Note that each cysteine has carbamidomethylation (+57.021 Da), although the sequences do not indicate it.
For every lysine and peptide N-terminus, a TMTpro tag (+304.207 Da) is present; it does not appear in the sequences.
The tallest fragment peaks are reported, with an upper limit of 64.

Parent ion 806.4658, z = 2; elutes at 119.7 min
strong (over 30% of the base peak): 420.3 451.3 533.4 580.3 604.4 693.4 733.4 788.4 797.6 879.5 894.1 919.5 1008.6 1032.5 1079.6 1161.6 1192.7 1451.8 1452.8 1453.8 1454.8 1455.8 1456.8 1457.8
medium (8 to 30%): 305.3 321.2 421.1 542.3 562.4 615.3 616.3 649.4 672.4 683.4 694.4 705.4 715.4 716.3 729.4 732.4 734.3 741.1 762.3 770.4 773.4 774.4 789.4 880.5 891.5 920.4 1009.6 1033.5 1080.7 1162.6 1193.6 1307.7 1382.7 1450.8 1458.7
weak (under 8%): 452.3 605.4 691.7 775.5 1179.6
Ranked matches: {"DLAEWLEK": 0.99}
Chemical formula: C62[13C]14H120N12[15N]4O21 | Calculated mass: 1610.9165 Da | Explained intensity: 59% | Organism: Homo sapiens
Matched peaks:
- b1, 420.3
- b1 13C, 421.1
- y1, 451.3
- y1 13C, 452.3
- b2, 533.4
- y2-H2O, 562.4
- y2, 580.3
- b3, 604.4
- b3 13C, 605.4
- y3, 693.4
- y3 13C, 694.4
- a4, 705.4
- b4-H2O, 715.4
- b4, 733.4
- b4 13C, 734.3
- parent-H2O 2+, 797.6
- y4, 879.5
- y4 13C, 880.5
- a5, 891.5
- b5, 919.5
- b5 13C, 920.4
- y5, 1008.6
- y5 13C, 1009.6
- b6, 1032.5
- b6 13C, 1033.5
- y6, 1079.6
- y6 13C, 1080.7
- b7, 1161.6
- b7 13C, 1162.6
- y7, 1192.7
- y7 13C, 1193.6

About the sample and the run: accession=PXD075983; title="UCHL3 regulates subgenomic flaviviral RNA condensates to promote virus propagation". Sample organism: Homo sapiens. Proteins were cut into peptides with trypsin. The instrument was Q Exactive HF, and the fragmentation method was CID. MS2 resolution: low (0.5 m/z tolerance).